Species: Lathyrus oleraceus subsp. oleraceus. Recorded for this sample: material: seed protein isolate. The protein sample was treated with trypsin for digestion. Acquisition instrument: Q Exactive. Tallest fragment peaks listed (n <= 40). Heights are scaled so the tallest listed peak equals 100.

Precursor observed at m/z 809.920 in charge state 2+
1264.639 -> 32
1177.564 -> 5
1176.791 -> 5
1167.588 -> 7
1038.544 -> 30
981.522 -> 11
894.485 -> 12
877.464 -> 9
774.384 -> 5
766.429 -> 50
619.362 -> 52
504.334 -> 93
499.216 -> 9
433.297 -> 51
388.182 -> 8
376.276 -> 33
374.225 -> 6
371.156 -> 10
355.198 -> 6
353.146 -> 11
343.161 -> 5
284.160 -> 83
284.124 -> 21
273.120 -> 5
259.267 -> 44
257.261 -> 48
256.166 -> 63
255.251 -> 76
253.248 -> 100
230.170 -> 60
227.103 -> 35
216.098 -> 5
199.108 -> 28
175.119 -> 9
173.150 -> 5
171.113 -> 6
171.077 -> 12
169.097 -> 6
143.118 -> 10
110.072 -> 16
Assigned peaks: 504.334 y3 | 284.160 b3 | 256.166 a3 | 230.170 cleaved tag | 619.362 y4 | 433.297 y2 | 766.429 y5 | 227.103 int. PE | 376.276 y1 | 1264.639 y10 | 1038.544 y8 | 199.108 int. PE-CO | 284.124 int. PEG | 171.077 b2 | 894.485 y6 | 981.522 y7 | 371.156 int. PEGS | 143.118 int. GL-CO | 877.464 y6-NH3 | 499.216 int. PEGSQ | 1167.588 y9 | 171.113 int. GL | 355.198 b4 | 169.097 int. AP | 273.120 int. GSQ | 216.098 int. SQ
Suggested sequence: (+42.01)-AGLAPEGSQFDAGK(+229.16) [0.99]
Chemical formula: C68[13C]4H112N17[15N]O24 | Calculated mass: 1617.8201 Da | Intensity explained: 68% | Organism: Pisum sativum | Neutral mass: 1617.825 Da